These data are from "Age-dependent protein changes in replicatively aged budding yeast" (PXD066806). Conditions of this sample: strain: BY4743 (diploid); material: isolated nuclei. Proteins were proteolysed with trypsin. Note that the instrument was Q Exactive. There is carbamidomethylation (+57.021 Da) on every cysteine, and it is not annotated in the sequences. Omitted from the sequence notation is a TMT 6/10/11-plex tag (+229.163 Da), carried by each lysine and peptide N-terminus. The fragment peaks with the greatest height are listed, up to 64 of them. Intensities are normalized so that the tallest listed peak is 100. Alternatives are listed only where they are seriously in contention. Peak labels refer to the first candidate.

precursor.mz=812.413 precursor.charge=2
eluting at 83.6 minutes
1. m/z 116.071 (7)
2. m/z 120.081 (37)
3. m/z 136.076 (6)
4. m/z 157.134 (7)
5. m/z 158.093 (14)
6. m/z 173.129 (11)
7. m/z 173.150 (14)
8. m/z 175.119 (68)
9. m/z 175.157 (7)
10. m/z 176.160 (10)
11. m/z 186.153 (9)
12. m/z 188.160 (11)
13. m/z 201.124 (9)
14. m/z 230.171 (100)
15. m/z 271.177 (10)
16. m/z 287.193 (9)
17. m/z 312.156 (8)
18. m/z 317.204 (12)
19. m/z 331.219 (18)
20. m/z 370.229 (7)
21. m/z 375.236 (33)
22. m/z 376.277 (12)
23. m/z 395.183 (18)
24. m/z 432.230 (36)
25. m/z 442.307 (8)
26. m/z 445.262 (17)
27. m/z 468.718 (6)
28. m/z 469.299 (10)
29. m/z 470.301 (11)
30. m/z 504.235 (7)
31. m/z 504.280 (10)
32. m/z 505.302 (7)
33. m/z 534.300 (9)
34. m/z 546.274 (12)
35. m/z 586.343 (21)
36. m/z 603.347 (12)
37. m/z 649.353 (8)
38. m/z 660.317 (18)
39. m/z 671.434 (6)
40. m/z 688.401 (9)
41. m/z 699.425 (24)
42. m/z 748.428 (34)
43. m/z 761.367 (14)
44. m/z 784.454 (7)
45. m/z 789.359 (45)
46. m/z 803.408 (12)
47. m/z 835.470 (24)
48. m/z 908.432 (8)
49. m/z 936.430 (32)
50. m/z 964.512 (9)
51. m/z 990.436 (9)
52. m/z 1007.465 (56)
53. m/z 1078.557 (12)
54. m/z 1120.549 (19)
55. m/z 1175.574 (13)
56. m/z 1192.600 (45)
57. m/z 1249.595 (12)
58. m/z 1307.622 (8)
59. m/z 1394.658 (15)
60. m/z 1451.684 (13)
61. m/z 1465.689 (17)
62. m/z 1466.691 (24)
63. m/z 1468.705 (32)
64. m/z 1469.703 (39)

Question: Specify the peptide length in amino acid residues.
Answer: It has 12 residues.

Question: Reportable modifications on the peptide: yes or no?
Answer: None to report.

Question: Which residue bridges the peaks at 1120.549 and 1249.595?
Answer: The spacing comes out at 129.046. That corresponds to glutamate (E), residue mass 129.043.

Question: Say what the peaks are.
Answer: 175.119 is y1 | 375.236 is y3 | 504.280 is y4 | 688.401 is y6 | 835.470 is y7 | 964.512 is y8 | 1078.557 is y9 | 1192.600 is y10 | 1307.622 is y11 | 317.204 is b1 | 432.230 is b2 | 546.274 is b3 | 660.317 is b4 | 789.359 is b5 | 936.430 is b6 | 1007.465 is b7 | 1120.549 is b8 | 1249.595 is b9 | 158.093 is y1-NH3 | 271.177 is y2-NH3 | 1175.574 is y10-NH3 | 990.436 is b7-NH3 | 761.367 is a5 | 908.432 is a6 | 803.408 is precursor-H2O(2+) | 173.129 is internal SI-CO | 201.124 is internal SI | 120.081 is imm. F | 230.171 is cleaved tag

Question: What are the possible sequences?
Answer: SDNNEFAIESIR (99%)

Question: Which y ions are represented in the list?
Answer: y1, y3, y4, y6, y7, y8, y9, y10 and y11.